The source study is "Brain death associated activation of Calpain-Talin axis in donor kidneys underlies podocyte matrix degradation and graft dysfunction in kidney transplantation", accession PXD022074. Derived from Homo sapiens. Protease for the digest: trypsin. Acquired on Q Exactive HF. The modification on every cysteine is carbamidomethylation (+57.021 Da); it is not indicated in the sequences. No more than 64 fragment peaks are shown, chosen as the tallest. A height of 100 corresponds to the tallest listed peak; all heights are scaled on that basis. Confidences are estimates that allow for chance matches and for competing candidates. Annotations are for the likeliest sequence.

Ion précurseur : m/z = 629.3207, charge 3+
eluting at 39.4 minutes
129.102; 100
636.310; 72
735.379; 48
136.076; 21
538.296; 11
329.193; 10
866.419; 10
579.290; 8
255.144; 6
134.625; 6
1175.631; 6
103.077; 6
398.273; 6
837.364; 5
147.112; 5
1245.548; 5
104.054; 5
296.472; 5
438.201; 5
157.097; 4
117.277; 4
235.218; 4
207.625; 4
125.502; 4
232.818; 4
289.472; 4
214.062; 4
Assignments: [(329.193, "y3+"), (579.290, "y5+"), (636.310, "y6+"), (735.379, "y7+"), (866.419, "y8+"), (1245.548, "y11+"), (157.097, "b2+"), (398.273, "b4+"), (255.144, "y2-NH3+"), (129.102, "a2+"), (104.054, "imm. M"), (136.076, "imm. Y")]
Peptide call: GVKIDKTDYMVGSYGPR
Posterior probability: 99%
Close rivals: none
Modified residues: none; Molecular formula: C83H132N22O26S; Error: -0.1 ppm; From protein: Rho GDP-dissociation inhibitor 1 (ARHGDIA, P52565); Location: 136-152; Measured neutral mass: 1884.940 Da